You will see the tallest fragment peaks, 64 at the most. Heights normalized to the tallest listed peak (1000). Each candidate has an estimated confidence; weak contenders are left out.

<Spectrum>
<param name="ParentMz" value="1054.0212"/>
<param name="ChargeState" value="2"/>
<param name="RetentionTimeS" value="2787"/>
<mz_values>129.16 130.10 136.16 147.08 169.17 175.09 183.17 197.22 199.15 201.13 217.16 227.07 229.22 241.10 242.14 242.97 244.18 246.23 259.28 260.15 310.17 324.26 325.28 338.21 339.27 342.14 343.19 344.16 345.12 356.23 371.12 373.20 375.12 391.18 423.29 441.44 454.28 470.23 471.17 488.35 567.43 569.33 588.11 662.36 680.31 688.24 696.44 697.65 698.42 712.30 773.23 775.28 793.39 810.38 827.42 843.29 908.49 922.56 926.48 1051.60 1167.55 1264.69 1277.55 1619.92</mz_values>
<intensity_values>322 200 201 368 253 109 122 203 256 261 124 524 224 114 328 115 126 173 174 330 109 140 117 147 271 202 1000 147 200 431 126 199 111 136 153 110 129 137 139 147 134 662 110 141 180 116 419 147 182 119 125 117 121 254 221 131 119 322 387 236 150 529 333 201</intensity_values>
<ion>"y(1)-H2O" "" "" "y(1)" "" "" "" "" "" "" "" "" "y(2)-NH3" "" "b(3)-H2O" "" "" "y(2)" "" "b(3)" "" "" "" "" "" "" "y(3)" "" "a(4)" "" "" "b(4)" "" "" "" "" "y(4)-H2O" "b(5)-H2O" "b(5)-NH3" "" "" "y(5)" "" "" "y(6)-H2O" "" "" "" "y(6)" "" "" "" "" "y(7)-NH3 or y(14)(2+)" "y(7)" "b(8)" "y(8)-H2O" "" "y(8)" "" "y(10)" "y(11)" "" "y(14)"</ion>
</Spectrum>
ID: GSDLDPEEPIKVEEPEPVK
Chance of being right: 99%
Mods: none; Calculated mass: 2106.0368 Da; Cleavages seen: 12 of 18; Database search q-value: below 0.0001; Organism: Homo sapiens; Precursor neutral mass: 2106.028 Da

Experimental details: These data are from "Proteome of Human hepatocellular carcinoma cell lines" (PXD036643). Taxon: Homo sapiens. Protein cleavage by trypsin. Acquired on Q Exactive HF with HCD. Low-resolution MS/MS; allow 0.5 m/z on fragment masses.